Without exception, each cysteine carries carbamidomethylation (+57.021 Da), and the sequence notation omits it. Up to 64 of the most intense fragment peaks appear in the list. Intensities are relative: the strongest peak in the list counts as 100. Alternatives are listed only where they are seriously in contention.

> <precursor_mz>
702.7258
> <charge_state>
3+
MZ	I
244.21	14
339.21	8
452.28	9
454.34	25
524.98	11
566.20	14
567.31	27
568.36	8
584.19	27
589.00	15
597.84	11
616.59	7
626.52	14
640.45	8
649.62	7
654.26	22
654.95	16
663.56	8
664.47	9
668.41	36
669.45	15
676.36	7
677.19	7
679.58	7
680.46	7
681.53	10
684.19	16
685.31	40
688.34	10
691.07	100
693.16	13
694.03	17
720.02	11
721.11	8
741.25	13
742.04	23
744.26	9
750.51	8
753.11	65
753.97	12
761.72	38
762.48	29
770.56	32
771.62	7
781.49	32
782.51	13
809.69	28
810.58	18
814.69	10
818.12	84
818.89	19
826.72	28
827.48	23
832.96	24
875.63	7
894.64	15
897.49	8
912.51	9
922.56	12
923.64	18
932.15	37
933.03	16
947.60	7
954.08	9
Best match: ELNLNPQINGTMLTIPIPK, probability 99%
Mods: none; Calculated monoisotopic mass: 2105.1555 Da; Precursor mass error: +0.1 ppm; Share of listed intensity explained: 42%; Observed mass: 2105.156 Da
Ions assigned: y2+ (244.21); y4+ (454.34); y5+ (567.31); y6+ (668.41); y7+ (781.49); y8+ (912.51); y12++ (649.62); b5+ (584.19); b6+ (681.53); b8+ (922.56); b11++ (597.84); b12++ (663.56); b13++ (720.02); b14++ (770.56); b17++ (932.15); y12-H2O++ (640.45); b4-H2O+ (452.28); b5-H2O+ (566.20); b11-H2O++ (589.00); b15-H2O++ (818.12); y3-H2O+ or b3-H2O+ (339.21); y14++ or b14-H2O++ (761.72); y5+ iso1 (568.36); y6+ iso1 (669.45); y7+ iso1 (782.51)

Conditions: Sample species: Magallana gigas. The proteins had been digested by trypsin. Fragment masses are of low resolution, good to about 0.5 m/z.